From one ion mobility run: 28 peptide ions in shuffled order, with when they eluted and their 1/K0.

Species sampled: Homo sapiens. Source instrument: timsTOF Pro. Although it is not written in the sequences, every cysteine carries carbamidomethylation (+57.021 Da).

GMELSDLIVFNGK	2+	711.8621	83.9	0.996
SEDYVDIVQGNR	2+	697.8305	48.4	0.962
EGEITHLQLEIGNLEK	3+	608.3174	67.4	0.845
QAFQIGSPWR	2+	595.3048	59.2	0.897
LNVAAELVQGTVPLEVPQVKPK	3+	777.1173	81.2	1.046
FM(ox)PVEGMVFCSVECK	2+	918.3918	69.6	1.126
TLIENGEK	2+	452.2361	20.1	0.825
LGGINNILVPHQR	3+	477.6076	50.4	0.790
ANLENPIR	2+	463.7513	32.7	0.810
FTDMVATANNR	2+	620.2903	35.4	0.905
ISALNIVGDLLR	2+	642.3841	97.6	0.962
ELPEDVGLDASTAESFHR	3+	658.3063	58.2	0.915
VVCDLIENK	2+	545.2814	38.7	0.889
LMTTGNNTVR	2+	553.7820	23.4	0.876
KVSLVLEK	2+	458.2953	29.6	0.832
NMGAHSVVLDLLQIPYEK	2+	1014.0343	87.1	1.209
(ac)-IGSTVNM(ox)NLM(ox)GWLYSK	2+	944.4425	82.4	1.146
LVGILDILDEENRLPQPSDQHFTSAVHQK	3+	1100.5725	80.2	1.153
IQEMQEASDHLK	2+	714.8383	30.6	1.007
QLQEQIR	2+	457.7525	22.6	0.832
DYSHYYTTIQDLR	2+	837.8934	57.7	1.084
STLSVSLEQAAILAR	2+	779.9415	75.6	1.046
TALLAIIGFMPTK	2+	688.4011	97.3	0.968
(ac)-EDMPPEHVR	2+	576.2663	50.2	0.882
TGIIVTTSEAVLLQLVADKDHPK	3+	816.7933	87.2	1.037
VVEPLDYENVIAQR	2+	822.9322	67.2	1.069
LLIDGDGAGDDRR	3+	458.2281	33.5	0.777
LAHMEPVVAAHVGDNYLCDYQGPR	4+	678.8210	59.5	0.957